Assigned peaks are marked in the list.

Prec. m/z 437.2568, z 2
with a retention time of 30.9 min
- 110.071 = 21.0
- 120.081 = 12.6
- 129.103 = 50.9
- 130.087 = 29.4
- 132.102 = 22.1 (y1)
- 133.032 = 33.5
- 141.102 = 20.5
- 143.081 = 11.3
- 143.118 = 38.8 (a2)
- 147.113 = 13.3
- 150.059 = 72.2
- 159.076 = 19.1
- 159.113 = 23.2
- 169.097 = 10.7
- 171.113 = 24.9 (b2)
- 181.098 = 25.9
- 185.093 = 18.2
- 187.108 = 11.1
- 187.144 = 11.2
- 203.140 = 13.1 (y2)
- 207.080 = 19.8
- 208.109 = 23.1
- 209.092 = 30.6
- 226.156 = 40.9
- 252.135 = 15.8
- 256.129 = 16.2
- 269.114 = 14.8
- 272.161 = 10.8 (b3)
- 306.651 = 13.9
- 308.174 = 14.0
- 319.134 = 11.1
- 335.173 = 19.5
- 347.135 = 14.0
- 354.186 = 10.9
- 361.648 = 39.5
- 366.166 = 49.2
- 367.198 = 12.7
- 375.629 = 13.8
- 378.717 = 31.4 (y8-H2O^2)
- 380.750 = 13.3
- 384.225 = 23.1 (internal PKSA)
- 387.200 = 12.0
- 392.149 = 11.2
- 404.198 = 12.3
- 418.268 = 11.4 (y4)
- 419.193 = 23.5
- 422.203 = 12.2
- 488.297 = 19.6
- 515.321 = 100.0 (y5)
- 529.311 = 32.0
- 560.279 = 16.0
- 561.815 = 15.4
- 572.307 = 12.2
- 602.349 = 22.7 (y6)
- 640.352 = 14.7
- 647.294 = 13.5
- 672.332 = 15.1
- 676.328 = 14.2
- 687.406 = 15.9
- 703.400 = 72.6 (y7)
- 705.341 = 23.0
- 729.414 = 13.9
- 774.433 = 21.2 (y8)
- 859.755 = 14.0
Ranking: {"VATSPKSAL": 0.98}
Mods: none
Molecular formula: C38H68N10O13
Theoretical neutral mass: 872.4967 Da
Precursor mass error: +2.6 ppm
Cleavages seen: 7 of 8
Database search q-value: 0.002
Protein: Synphilin-1 (SNCAIP, Q9Y6H5)
Observed mass: 872.499 Da

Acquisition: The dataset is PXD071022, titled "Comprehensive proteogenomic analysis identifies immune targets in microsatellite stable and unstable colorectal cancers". The sample was prepared from Homo sapiens. Frozen tumour tissue was homogenised and lysed in CHAPS. MHC I complexes were immunoprecipitated with W6/32, eluted with acid and peptides desalted on C18 stage tips. Runs used a nanoLC Aurora 25 cm C18 column with a 106 min gradient on an Orbitrap Ascend in DDA mode. No protease digestion was performed before the peptides were measured. Which instrument? Orbitrap Ascend.